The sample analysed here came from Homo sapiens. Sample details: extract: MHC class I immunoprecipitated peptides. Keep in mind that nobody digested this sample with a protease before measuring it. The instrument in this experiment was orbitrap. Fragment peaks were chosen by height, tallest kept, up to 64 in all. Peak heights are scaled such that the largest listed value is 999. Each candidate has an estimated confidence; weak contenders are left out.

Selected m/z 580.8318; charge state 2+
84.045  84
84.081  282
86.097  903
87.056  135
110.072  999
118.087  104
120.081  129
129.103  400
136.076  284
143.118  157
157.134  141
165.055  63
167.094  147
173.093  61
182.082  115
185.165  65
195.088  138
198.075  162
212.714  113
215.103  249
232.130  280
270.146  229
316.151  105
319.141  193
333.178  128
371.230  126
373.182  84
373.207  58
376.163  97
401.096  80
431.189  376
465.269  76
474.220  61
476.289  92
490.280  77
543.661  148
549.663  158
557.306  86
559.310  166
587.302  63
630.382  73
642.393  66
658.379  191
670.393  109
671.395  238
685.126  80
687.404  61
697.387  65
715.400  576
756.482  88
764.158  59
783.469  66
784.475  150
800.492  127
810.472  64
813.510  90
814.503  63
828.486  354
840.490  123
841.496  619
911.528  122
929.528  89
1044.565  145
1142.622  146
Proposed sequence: KISTEVGITNV
ID confidence: 0.99
Modified residues: none | Molecular formula: C50H89N13O18 | Calculated mass: 1159.6449 Da | Protein match: Dolichyl-diphosphooligosaccharide--protein glycosyltransferase subunit 2 (RPN2, P04844) | Location: 368-378
Peak annotations:
- imm. E-H2O, 84.05
- imm. K-NH3, 84.08
- imm. L/I, 86.10
- imm. N, 87.06
- y1, 118.09
- y2-NH3, 215.10
- y2, 232.13
- y3-NH3, 316.15
- y3, 333.18
- VGIT internal, 371.23
- b9²⁺, 465.27
- b5, 559.31
- a6, 630.38
- b6, 658.38
- a7, 687.40
- b7-H2O, 697.39
- b7, 715.40
- a8, 800.49
- b8-H2O, 810.47
- b8, 828.49
- b9-H2O, 911.53
- b9, 929.53